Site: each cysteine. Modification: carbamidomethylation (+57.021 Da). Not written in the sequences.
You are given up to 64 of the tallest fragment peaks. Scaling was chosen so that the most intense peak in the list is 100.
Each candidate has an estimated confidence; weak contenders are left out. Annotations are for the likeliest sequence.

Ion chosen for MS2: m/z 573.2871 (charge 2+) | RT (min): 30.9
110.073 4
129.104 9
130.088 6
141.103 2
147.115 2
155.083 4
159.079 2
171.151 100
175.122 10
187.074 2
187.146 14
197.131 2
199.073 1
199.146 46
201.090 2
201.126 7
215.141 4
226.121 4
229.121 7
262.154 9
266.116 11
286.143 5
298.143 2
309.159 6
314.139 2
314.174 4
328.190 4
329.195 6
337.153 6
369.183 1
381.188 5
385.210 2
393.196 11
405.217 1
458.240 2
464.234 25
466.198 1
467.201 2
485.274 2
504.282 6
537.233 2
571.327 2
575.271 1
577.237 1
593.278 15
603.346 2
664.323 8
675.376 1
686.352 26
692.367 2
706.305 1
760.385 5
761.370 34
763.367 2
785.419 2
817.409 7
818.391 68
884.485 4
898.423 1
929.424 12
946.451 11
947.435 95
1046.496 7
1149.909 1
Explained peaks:
175.122,y1
262.154,y2
393.196,y3
464.234,y4
593.278,y5
761.370,y7
381.188,y7(2+)
818.391,y8
947.435,y9
1046.496,y10
199.146,b2
328.190,b3
385.210,b4
575.271,y5-H2O
929.424,y9-H2O
171.151,a2
155.083,internal GP
159.079,internal EG-CO
187.074,internal EG
201.090,internal AQ(deam)
201.126,internal VE-CO
226.121,internal GPA
229.121,internal VE
286.143,internal VEG
298.143,internal PAQ(deam)
369.183,internal PAQ(deam)A
Possible identities: {"VVEGPAQ(deam)AMSR": 0.99}
Elemental formula: C47H80N14O17S; Precursor mass error: +4.4 ppm; Protein match: Apolipoprotein L2 (APOL2, Q9BQE5); Location: 260-270; Protein's organism: Homo sapiens; Measured neutral mass: 1144.560 Da; Stretches of unproven order: P5-A6

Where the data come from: The biological source of the sample is Homo sapiens. Enzyme: trypsin. Fragmented using HCD.